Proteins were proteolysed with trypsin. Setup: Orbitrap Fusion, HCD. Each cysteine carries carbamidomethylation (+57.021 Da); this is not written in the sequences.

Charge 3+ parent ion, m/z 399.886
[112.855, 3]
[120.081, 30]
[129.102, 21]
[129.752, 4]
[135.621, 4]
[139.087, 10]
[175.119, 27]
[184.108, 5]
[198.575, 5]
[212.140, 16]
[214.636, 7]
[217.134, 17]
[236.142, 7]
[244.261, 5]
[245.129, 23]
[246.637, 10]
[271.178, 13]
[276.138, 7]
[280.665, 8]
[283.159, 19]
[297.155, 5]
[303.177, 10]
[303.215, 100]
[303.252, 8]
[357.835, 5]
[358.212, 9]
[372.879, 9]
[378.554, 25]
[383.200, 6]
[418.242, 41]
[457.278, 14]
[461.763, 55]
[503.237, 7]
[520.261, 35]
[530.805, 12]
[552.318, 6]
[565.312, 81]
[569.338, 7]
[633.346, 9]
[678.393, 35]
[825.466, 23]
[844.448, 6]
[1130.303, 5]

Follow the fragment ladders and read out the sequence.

From precursor m/z 399.886 and charge 3+, the neutral mass comes to 1196.636 Da.

y series read C-terminus first; origin at water plus a proton (19.018):
y1 175.119: +156.101 = R
y2 303.215: +128.096 = K
y3 418.242: +115.027 = D
y4 565.312: +147.070 = F
y5 678.393: +113.081 = L/I
y6 825.466: +147.073 = F
Last y ion to MH+: 372.18 = a gap consistent with W + W

b series, read from the N-terminus, starting from a proton (1.007):
b2 276.138: +275.131 = a gap, perhaps F + Q, or K + M(+15.99)
b4 520.261: +244.123 = a gap, perhaps F + P, or L/I + M
b5 633.346: +113.085 = L/I

From b 276.138, y 825.466 and the neutral mass: 97.05 = P

Putting the steps together: {275.131}PFLFDKR. This is not a full sequence. L = Leu or Ile.

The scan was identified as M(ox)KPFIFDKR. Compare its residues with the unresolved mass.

M(ox)K accounts for the 275.131 gap (calc. 275.130).
Whole peptide: calculated 1196.638 Da, measured 1196.636.

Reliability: 99%
Matched peaks:
120.081: F immonium
175.119: y1
212.140: b2-CH4SO
217.134: int PF-CO
245.129: int PF
276.138: b2
283.159: y4²⁺
303.215: y2
358.212: int PFI
378.554: precursor-CH4SO³⁺
418.242: y3
461.763: y7²⁺
503.237: b4-NH3
520.261: b4
565.312: y4
633.346: b5
678.393: y5
825.466: y6